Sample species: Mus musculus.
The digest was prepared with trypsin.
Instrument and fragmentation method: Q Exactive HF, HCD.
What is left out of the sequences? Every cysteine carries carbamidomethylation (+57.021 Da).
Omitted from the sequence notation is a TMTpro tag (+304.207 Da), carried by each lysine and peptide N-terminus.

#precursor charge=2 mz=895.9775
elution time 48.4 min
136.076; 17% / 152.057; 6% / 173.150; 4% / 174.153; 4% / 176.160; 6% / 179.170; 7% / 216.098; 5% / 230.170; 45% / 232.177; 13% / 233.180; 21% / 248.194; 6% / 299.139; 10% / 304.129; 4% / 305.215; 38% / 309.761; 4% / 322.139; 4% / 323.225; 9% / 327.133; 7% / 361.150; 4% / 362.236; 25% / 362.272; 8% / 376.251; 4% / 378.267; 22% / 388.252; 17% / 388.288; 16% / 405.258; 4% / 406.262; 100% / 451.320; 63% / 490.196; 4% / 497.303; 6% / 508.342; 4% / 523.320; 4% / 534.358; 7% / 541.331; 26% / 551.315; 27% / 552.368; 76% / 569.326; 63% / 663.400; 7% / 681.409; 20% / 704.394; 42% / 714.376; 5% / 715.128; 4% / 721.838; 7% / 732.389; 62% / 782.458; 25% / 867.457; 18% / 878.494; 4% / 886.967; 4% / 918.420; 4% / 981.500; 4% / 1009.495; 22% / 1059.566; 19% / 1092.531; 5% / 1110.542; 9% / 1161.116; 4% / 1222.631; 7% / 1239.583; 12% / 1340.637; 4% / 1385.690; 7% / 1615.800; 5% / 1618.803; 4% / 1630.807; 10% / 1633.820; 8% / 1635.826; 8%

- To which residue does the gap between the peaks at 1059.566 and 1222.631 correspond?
  Observed difference: 163.065. Matching residue: tyrosine (Y). Residue mass: 163.063.

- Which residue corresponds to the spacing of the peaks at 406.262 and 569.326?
  A difference of 163.064 is observed; it matches tyrosine (Y), residue mass 163.063.

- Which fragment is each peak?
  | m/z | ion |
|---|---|
| 451.32 | y1 |
| 552.37 | y2 |
| 681.41 | y3 |
| 782.46 | y4 |
| 1059.57 | y6 |
| 1222.63 | y7 |
| 1385.69 | y8 |
| 406.26 | b1 |
| 569.33 | b2 |
| 732.39 | b3 |
| 1009.50 | b5 |
| 1110.54 | b6 |
| 1239.58 | b7 |
| 1340.64 | b8 |
| 534.36 | y2-H2O |
| 663.40 | y3-H2O |
| 878.49 | y5-H2O |
| 551.32 | b2-H2O |
| 714.38 | b3-H2O |
| 1092.53 | b6-H2O |
| 378.27 | a1 |
| 541.33 | a2 |
| 704.39 | a3 |
| 981.50 | a5 |
| 886.97 | parent-H2O^2+ |
| 216.10 | internal-NT |
| 299.14 | internal-YY-CO |
| 327.13 | internal-YY |
| 490.20 | internal-YYY |
| 136.08 | Imm-Y |
| 305.22 | cleaved tag |

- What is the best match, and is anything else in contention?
  TYYYNTETK (prob. 99%)

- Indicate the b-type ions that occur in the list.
  b1, b2, b3, b5, b6, b7 and b8.

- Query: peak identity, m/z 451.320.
  For m/z 451.320, the assignment is y1: the last residue (K), charge 1+.

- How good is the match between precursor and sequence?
  The computed m/z is 895.9765; the error is therefore +1.2 ppm.